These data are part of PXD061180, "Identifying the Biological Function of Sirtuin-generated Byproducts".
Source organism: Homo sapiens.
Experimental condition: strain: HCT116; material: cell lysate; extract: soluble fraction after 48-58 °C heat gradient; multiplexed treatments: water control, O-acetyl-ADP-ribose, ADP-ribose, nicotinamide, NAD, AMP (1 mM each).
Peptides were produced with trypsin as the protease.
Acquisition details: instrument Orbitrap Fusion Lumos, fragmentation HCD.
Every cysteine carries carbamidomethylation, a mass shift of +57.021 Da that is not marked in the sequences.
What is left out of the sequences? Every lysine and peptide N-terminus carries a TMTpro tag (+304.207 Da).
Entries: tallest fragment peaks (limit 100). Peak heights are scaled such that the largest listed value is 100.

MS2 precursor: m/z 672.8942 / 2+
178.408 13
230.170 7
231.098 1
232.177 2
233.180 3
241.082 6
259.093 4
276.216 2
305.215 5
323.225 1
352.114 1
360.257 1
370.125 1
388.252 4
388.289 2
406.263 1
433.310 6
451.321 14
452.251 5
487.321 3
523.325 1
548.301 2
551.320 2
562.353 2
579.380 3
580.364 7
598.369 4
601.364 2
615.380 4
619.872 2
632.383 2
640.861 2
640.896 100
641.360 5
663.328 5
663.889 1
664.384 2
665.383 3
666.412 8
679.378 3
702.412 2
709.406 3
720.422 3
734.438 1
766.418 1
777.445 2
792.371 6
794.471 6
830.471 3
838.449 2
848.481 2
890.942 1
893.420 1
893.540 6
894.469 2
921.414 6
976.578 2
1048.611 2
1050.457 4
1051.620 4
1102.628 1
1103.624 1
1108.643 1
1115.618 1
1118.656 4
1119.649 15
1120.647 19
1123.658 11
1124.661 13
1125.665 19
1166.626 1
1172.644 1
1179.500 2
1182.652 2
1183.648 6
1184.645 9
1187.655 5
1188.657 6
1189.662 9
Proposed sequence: M[+15.9949]VQSGAK, favoured, 65%
Observed mass: 1343.774 Da
Annotated peaks: 305.215: whole tag; 433.310: y1-18; 451.321: y1; 452.251: b1; 487.321: b2-64; 523.325: a2; 551.320: b2; 562.353: y3-17; 579.380: y3; 615.380: b3-64; 640.896: parent-64^2; 663.889: parent-18^2; 664.384: parent-17^2; 666.412: y4; 679.378: b3; 702.412: b4-64; 766.418: b4; 777.445: y5-17; 794.471: y5; 830.471: b6-64; 893.540: y6; 894.469: b6